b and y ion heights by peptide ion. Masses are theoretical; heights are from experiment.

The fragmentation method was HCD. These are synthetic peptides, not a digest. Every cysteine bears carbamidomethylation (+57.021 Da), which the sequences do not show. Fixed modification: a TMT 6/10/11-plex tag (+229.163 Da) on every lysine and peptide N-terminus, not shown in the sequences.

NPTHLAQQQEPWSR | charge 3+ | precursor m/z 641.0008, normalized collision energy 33
175.119 8 y1
262.151 6 y2
273.145 3 y4 2+
340.190 100 b4 2+
344.213 15 b1
396.732 42 b5 2+
432.250 31 b6 2+
441.266 8 b2
448.230 3 y3
496.280 17 b7 2+
542.314 44 b3
545.283 41 y4
560.309 10 b8 2+
624.338 6 b9 2+
674.326 10 y5
679.372 27 b4
688.860 5 b10 2+
690.344 2 y11 2+
792.457 6 b5
802.384 13 y6
863.494 5 b6
930.443 11 y7
991.552 2 b7
1058.501 11 y8
1129.538 14 y9
1242.623 3 y10

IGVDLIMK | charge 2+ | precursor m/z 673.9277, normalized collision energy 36
343.254 50 b1
376.276 58 y1
400.276 25 b2
499.344 22 b3
507.316 50 y2
614.371 100 b4
620.400 31 y3
727.455 34 b5
733.484 66 y4
840.539 46 b6
848.511 30 y5
947.580 7 y6
971.580 23 b7
1004.601 62 y7

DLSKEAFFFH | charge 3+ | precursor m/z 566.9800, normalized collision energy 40
156.077 100 y1
303.145 14 y2
345.197 9 b1
450.214 2 y3
451.789 10 b4 2+
458.281 3 b2
516.310 39 b5 2+
545.313 2 b3
551.829 72 b6 2+
625.363 73 b7 2+
698.897 20 b8 2+
772.432 4 b9 2+
1241.652 1 y8

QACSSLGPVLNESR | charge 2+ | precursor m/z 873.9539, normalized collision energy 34
175.119 35 y1
262.151 79 y2
358.229 100 b1
391.194 9 y3
429.266 41 b2
505.237 14 y4
589.297 25 b3
618.321 14 y5
676.329 18 b4
717.389 3 y6
763.361 33 b5
814.442 16 y7
871.463 39 y8
876.445 36 b6
933.466 39 b7
984.547 12 y9
1030.519 2 b8
1071.579 11 y10
1129.587 16 b9
1158.611 15 y11
1242.671 7 b10
1318.642 15 y12
1356.714 2 b11
1389.679 24 y13
1485.757 6 b12
1572.789 4 b13

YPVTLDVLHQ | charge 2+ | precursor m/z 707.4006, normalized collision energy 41
147.076 7 y1
284.135 22 y2
393.234 39 b1
397.219 2 y3
490.286 5 b2
496.288 1 y4
589.355 22 b3
690.402 21 b4
803.486 6 b5
918.513 100 b6
1017.582 19 b7
1130.666 4 b8

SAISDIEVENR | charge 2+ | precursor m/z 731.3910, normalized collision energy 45
175.119 87 y1
289.162 49 y2
317.202 33 b1
388.239 44 b2
501.323 30 b3
517.273 28 y4
703.382 100 b5
759.400 43 y6
816.466 22 b6
874.427 7 y7
945.509 30 b7
1074.543 8 y9
1145.580 8 y10

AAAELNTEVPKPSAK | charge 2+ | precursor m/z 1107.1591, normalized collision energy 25
301.207 3 b1
372.244 5 b2
376.276 9 y1
443.282 6 b3
572.324 14 b4
592.892 2 y7 2+
631.398 36 y4
685.408 12 b5
764.959 3 y10 2+
791.964 7 b11 2+
799.451 10 b6
821.501 6 y11 2+
884.006 4 b13 2+
900.499 8 b7
919.525 8 b14 2+
957.059 6 y14 2+
1029.541 33 b8
1085.708 100 y6
1128.610 95 b9
1184.777 18 y7
1313.819 8 y8
1414.867 7 y9
1528.910 7 y10
1582.921 17 b11

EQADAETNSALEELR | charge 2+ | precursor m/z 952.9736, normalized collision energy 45
175.119 90 y1
288.203 67 y2
359.213 78 b1
417.246 21 y3
487.271 51 b2
546.288 6 y4
558.308 21 b3
659.372 6 y5
673.335 100 b4
674.323 14 y12 2+
730.409 7 y6
744.373 40 b5
817.441 6 y7
873.415 45 b6
931.484 5 y8
974.463 10 b7
1032.532 7 y9
1088.506 6 b8
1161.575 1 y10
1175.538 3 b9
1232.612 12 y11
1246.575 2 b10
1347.639 2 y12
1418.676 1 y13

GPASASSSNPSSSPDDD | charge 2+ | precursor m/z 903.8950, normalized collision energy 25
364.099 3 y3
455.282 3 b3
461.151 100 y4
542.314 3 b4
548.183 31 y5
613.351 6 b5
635.216 6 y6
700.383 5 b6
787.415 5 b7
819.300 42 y8
874.447 7 b8
933.343 3 y9
988.490 56 b9
1172.574 12 b11
1259.607 24 b12
1346.639 56 b13

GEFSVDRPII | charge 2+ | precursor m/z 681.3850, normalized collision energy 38
245.186 9 y2
287.192 18 b1
342.239 24 y3
416.234 47 b2
498.340 97 y4
510.769 86 b7 2+
559.296 12 b8 2+
563.303 36 b3
615.838 17 b9 2+
650.335 72 b4
749.403 50 b5
799.467 15 y7
864.430 100 b6
946.536 24 y8